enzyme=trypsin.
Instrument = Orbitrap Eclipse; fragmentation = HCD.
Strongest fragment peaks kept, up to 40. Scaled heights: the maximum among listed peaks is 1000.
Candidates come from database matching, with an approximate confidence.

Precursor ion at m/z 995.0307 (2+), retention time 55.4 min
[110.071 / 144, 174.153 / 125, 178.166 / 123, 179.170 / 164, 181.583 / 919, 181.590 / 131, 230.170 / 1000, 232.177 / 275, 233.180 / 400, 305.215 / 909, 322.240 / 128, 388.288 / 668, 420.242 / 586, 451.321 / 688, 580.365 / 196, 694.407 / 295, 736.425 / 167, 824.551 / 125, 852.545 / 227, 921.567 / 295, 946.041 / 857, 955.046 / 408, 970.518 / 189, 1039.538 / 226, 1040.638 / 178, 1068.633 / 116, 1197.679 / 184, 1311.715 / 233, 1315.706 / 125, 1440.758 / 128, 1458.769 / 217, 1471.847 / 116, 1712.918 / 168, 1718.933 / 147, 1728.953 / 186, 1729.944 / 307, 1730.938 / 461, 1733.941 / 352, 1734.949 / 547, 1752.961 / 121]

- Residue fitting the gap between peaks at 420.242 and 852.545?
  Gap of 432.303 observed, consistent with residue mass 432.302 for lysine (K) with a TMTpro tag.

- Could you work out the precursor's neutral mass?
  Evaluating 2 × (m/z − 1.00728) gives 1988.047 Da.

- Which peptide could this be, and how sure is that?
  (tmtpro)-DK(tmtpro)S(ph)FENEK(tmtpro)
Match confidence: firm
Other possibilities: none in contention

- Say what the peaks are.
  305.215 is cleaved tag | 420.242 is b1 | 451.321 is y1 | 580.365 is y2 | 694.407 is y3 | 736.425 is y7-H3PO4++ | 824.551 is a2 | 852.545 is b2 | 921.567 is b3-H3PO4 | 946.041 is precursor-H3PO4++ | 970.518 is y5 | 1039.538 is y6-H3PO4 | 1068.633 is b4-H3PO4 | 1197.679 is b5-H3PO4 | 1311.715 is b6-H3PO4 | 1440.758 is b7-H3PO4 | 1471.847 is y7-H3PO4